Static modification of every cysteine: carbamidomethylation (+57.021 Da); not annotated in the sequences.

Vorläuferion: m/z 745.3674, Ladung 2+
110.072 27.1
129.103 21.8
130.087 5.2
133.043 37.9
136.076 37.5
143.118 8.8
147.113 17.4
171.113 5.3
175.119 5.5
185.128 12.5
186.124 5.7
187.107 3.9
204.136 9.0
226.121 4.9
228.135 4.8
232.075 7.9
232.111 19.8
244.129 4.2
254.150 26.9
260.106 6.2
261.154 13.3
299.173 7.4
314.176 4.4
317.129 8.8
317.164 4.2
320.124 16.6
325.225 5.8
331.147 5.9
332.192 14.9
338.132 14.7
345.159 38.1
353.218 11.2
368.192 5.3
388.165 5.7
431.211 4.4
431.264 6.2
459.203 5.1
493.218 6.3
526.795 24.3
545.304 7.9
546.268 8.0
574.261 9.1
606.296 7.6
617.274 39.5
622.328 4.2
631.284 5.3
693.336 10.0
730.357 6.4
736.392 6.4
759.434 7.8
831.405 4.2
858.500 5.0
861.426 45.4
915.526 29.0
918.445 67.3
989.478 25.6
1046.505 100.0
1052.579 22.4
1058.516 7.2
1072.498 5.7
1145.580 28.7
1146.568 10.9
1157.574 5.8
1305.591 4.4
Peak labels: 175.119 y(1) +R | 493.218 y(4) +SCA | 606.296 y(5) +L | 693.336 y(6) +S | 861.426 y(8) +PA | 431.211 y(8)^2 | 918.445 y(9) +G | 989.478 y(10) +A | 1046.505 y(11) +G | 1145.580 y(12) +V | 1305.591 y(13) +C | 185.128 b(2) +IA | 345.159 b(3) +C | 317.164 a(3) | 226.121 int AGP | 228.135 int VGA | 317.129 int CVG | 388.165 int ACVG | 133.043 imm(C(cam))
Sequence: IACVGAGPASLSCAR (prob. 99%)
Mods: only the fixed ones | Formula: C60H104N20O20S2 | Precursor mass error: +1.7 ppm | Matched intensity: 44% | Bond coverage: 10 of 14 | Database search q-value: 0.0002 | Order not fixed by the main ion series: I1-A2, P8-A9, S12-A14

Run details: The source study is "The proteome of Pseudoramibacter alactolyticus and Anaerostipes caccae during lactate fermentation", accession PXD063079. The study's record names Anaerostipes caccae and Pseudoramibacter alactolyticus. Sample conditions: material: cells; time: mid-exponential phase. Digestion: trypsin. Mass spectrometer Q Exactive, fragmentation HCD.